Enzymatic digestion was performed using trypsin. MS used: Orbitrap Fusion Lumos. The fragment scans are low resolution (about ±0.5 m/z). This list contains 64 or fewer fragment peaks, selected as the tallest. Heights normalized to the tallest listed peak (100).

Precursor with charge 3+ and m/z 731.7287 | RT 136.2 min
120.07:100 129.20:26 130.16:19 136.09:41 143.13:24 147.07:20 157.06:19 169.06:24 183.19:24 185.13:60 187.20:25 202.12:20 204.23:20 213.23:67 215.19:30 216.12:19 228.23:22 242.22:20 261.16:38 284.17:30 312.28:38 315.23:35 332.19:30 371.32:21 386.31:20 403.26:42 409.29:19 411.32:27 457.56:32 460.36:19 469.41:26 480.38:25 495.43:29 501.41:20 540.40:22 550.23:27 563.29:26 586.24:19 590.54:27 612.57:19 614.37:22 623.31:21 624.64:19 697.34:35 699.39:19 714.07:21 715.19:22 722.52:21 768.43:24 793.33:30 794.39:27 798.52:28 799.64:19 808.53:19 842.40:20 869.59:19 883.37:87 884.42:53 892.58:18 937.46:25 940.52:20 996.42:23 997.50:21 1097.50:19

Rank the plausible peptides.
VLAPINNFINTLDAFFAAGGK
Certainty: very strong

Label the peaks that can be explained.
120.07 [imm. F] | 147.07 [y1] | 185.13 [a2] | 202.12 [y5(2+)] | 204.23 [y2] | 213.23 [b2] | 261.16 [y3] | 284.17 [b3] | 332.19 [y4] | 403.26 [y5] | 550.23 [y6] | 697.34 [y7] | 722.52 [b7] | 768.43 [y8] | 793.33 [y15(2+)] | 869.59 [b8] | 883.37 [y9] | 884.42 [y9+i] | 996.42 [y10] | 1097.50 [y11]

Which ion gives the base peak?
What appears at m/z 120.07 is imm. F, namely the immonium ion of phenylalanine.